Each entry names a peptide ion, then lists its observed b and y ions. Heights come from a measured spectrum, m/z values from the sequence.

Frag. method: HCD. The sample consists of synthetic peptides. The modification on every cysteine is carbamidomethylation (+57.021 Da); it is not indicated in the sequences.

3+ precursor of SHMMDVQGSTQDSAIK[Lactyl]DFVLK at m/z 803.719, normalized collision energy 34
{147.113, 0.42} (y1) | {225.098, 0.67} (b2) | {244.093, 0.17} (b4^2+) | {260.197, 0.55} (y2) | {301.607, 0.02} (b5^2+) | {351.141, 0.07} (b6^2+) | {356.139, 0.55} (b3) | {359.265, 0.17} (y3) |
{415.170, 0.10} (b7^2+) | {443.681, 0.09} (b8^2+) | {467.784, 0.10} (y7^2+) | {487.179, 0.15} (b4) | {503.303, 0.02} (y8^2+) | {506.334, 0.35} (y4) | {602.206, 0.84} (b5) | {621.361, 0.53} (y5) |
{701.275, 0.79} (b6) | {702.780, 0.03} (b13^2+) | {821.477, 1.00} (y6) | {829.333, 0.54} (b7) | {886.355, 0.31} (b8) | {934.561, 0.65} (y7) | {973.387, 0.19} (b9) | {1005.598, 0.37} (y8) |
{1074.434, 0.09} (b10) | {1092.630, 0.44} (y9) | {1202.493, 0.04} (b11) | {1207.657, 0.59} (y10) | {1317.520, 0.04} (b12) | {1335.715, 0.11} (y11) | {1404.552, 0.04} (b13) | {1436.763, 0.05} (y12) |
{1475.589, 0.07} (b14) | {1588.673, 0.06} (b15)

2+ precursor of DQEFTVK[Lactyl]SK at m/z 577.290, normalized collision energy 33
{147.113, 0.12} (y1) | {234.145, 0.29} (y2) | {244.093, 1.00} (b2) | {317.692, 0.01} (y5^2+) | {373.135, 0.34} (b3) | {391.226, 0.01} (y6^2+) | {434.261, 0.85} (y3) | {520.204, 0.02} (b4) |
{533.329, 0.42} (y4) | {621.251, 0.02} (b5) | {634.377, 0.73} (y5) | {720.320, 0.01} (b6) | {781.445, 0.75} (y6) | {910.488, 0.78} (y7)

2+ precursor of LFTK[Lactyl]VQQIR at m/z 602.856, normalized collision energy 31
{175.119, 0.41} (y1) | {261.160, 0.30} (b2) | {288.203, 0.32} (y2) | {362.207, 0.06} (b3) | {416.262, 0.27} (y3) | {422.256, 0.17} (y6^2+) | {472.780, 0.14} (y7^2+) | {544.320, 0.48} (y4) |
{546.314, 0.04} (y8^2+) | {562.324, 0.03} (b4) | {643.389, 0.71} (y5) | {661.392, 0.02} (b5) | {789.451, 0.03} (b6) | {843.505, 0.36} (y6) | {917.509, 0.04} (b7) | {944.552, 1.00} (y7) |
{1091.621, 0.09} (y8)

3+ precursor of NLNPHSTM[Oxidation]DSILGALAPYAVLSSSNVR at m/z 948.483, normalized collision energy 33
{175.119, 0.08} (y1) | {228.134, 0.10} (b2) | {274.187, 0.02} (y2) | {332.164, 0.15} (b6^2+) | {342.177, 0.03} (b3) | {388.230, 0.01} (y3) | {475.262, 0.04} (y4) | {557.235, 0.06} (b10^2+) |
{562.294, 0.06} (y5) | {576.289, 0.02} (b5) | {596.820, 0.03} (y11^2+) | {613.777, 0.06} (b11^2+) | {632.338, 0.01} (y12^2+) | {649.326, 0.17} (y6) | {663.321, 0.02} (b6) | {670.319, 0.03} (b12^2+) |
{698.830, 0.07} (b13^2+) | {734.348, 0.03} (b14^2+) | {762.410, 0.21} (y7) | {861.479, 0.12} (y8) | {911.404, 0.01} (b8) | {932.516, 0.14} (y9) | {1026.431, 0.03} (b9) | {1095.579, 0.07} (y10) |
{1113.463, 0.09} (b10) | {1192.632, 1.00} (y11) | {1226.547, 0.07} (b11) | {1263.669, 0.24} (y12) | {1339.631, 0.03} (b12) | {1376.753, 0.06} (y13) | {1396.653, 0.01} (b13) | {1447.790, 0.02} (y14) |
{1467.690, 0.04} (b14) | {1504.812, 0.05} (y15) | {1580.774, 0.02} (b15) | {1617.896, 0.01} (y16) | {1651.811, 0.02} (b16)